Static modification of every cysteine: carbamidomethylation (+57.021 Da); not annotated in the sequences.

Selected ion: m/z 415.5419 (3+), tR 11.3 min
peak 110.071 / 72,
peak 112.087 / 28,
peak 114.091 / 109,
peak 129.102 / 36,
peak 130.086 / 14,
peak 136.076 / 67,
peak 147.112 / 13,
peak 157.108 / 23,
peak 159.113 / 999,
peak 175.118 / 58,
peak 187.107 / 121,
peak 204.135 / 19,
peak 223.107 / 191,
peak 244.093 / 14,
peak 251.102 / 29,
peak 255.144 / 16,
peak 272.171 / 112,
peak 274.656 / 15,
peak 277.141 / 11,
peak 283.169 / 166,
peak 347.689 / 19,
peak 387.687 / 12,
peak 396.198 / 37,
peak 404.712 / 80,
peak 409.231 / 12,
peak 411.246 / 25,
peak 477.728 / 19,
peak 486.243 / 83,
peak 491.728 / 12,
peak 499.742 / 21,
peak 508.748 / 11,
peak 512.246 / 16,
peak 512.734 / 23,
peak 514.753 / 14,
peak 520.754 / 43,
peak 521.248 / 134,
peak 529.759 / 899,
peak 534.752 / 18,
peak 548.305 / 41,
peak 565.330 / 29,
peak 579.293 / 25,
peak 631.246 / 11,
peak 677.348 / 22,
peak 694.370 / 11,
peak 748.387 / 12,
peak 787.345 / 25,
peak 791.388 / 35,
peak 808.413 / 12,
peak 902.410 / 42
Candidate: SVSYNEHRPR
P(correct): 0.99
Mods: none
Molecular formula: C52H81N19O17
Theoretical neutral mass: 1243.6058 Da
Precursor mass error: -1.5 ppm
Share of listed intensity explained: 89%
Cleavages seen: 8 of 9
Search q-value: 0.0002
Order not shown by the fragments: H7-R8
Labelled peaks: 110.071 [immonium H]; 112.087 [immonium R-NH3]; 136.076 [immonium Y]; 157.108 [y1-H2O]; 159.113 [a2]; 175.118 [y1]; 187.107 [b2]; 223.107 [internal-SY-CO]; 244.093 [internal-NE]; 251.102 [internal-SY]; 255.144 [y2-NH3]; 272.171 [y2]; 274.656 [y4-NH3++]; 283.169 [y4++]; 347.689 [y5++]; 396.198 [y6-NH3++]; 404.712 [y6++]; 411.246 [y3-NH3]; 477.728 [y7-NH3++]; 486.243 [y7++]; 520.754 [y8-H2O++]; 521.248 [y8-NH3++]; 529.759 [y8++]; 548.305 [y4-NH3]; 565.330 [y4]; 579.293 [y9++]; 677.348 [y5-NH3]; 694.370 [y5]; 791.388 [y6-NH3]; 808.413 [y6]

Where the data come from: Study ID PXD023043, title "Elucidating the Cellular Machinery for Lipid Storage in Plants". Biological source: Nicotiana benthamiana. Enzymatic digestion was performed using trypsin. Recorded on Q Exactive.